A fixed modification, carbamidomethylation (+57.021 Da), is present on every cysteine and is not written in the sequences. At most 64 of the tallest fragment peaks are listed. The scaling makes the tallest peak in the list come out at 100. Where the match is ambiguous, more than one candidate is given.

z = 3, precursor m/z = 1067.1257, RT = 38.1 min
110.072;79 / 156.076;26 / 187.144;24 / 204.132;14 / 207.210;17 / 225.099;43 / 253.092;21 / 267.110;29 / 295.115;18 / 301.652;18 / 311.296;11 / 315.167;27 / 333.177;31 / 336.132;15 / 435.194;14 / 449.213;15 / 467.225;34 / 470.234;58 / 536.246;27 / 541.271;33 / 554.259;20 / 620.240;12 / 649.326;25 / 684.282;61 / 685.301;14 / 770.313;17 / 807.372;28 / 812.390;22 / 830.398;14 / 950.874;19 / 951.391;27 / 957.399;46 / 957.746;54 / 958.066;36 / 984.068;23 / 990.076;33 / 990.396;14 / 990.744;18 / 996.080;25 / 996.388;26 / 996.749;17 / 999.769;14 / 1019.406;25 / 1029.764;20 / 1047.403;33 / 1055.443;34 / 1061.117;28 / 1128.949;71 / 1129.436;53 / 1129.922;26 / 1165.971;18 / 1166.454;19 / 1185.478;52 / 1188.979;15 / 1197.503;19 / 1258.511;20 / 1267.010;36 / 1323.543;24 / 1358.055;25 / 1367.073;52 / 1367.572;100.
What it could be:
- LTN[+0.9840]HSLYLYGHCAEGDCREDEHAHEGK [0.95]
Calculated monoisotopic mass: 3198.3520 Da
Precursor error: +1.0 ppm
Intensity explained: 60%
Bond coverage: 14 of 26
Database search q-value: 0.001
Order taken from the database: L1-N3, G10-E14, G15-D16, C17-D20, E21-H22, G26-K27
Fragment assignments: 1367.57 -> y11, 110.07 -> imm(H), 1128.95 -> y19²⁺, 684.28 -> y11²⁺, 470.23 -> y4, 1367.07 -> y23²⁺, 1185.48 -> y20²⁺, 957.40 -> y24³⁺, 225.10 -> int(HS), 1267.01 -> y21²⁺, 467.23 -> b4, 541.27 -> y5, 1047.40 -> y18²⁺, 333.18 -> y3, 807.37 -> y7, 1061.12 -> prec-H2O³⁺, 536.25 -> b5-H2O, 315.17 -> y3-H2O, 649.33 -> b6-H2O, 1358.06 -> y23-H2O²⁺, 187.14 -> a2, 1323.54 -> y22²⁺, 812.39 -> b7-H2O, 253.09 -> int(N[+0.9840]H), 554.26 -> b5, 1258.51 -> y21-NH3²⁺, 770.31 -> y13²⁺, 449.21 -> b4-H2O, 830.40 -> b7, 204.13 -> y2

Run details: The proteins underwent trypsin digestion. Spectra from Q Exactive HF, fragmentation method HCD.